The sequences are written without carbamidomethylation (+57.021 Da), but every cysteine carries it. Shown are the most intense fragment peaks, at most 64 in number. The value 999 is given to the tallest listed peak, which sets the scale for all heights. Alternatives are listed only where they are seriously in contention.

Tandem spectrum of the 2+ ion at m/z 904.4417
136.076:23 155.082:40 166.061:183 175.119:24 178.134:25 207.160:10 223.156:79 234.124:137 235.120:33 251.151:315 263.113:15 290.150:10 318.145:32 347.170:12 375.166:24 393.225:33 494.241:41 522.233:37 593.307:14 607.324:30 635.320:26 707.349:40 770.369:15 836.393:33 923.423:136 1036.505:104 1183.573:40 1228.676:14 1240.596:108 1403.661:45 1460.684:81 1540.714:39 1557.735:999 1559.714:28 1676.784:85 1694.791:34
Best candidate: IHPGYGFLSENAEFAR
Chance of being right: 0.99
Formula: C83H118N22O24
Monoisotopic mass: 1806.8689 Da
Backbone bonds with an ion: 13 of 15
Source protein: Pyruvate carboxylase (SMACR_05967, A0A8S8ZUM7)
Protein positions: 101-116
Precursor neutral mass: 1806.869 Da
Order not shown by the fragments: A12-E13, F14-A15
Peak identities:
| m/z | ion |
|---|---|
| 1557.735 | y14 |
| 251.151 | b2 |
| 923.423 | y8 |
| 1240.596 | y11 |
| 1036.505 | y9 |
| 1676.784 | y15-H2O |
| 1460.684 | y13 |
| 223.156 | a2 |
| 1403.661 | y12 |
| 1183.573 | y10 |
| 707.349 | y6 |
| 155.082 | internal-PG |
| 1540.714 | y14-NH3 |
| 522.233 | internal-PGYGF |
| 1694.791 | y15 |
| 393.225 | y3 |
| 235.120 | internal-HP |
| 836.393 | y7 |
| 318.145 | internal-PGY |
| 635.320 | internal-PGYGFL |
| 175.119 | y1 |
| 375.166 | internal-PGYG |
| 136.076 | immonium Y |
| 770.369 | y14-H2O²⁺ |
| 593.307 | y5 |

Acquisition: The sample material stems from Sordaria macrospora. Mycelium ground in liquid nitrogen, lysed, SDS-denatured; biotinylated proteins enriched on Strep-Tactin Sepharose, short SDS-PAGE, in-gel trypsin digest, C18 StageTips; nanoLC C18 50 cm, Q Exactive HF, HCD, label-free quantification (MaxQuant). Conditions of this sample: material: mycelium; medium: Sordaria Westergaard's medium with 50 nM biotin and 40 mg/L arginine; time: 4 days growth; treatment: biotin boost 10 µM, 30 min; extract: biotin affinity purification (Strep-Tactin). Proteolysis was carried out with trypsin. Instrument | Q Exactive HF. These are deconvoluted peaks, so an ion of higher charge, the precursor included, can appear at its 1+ m/z.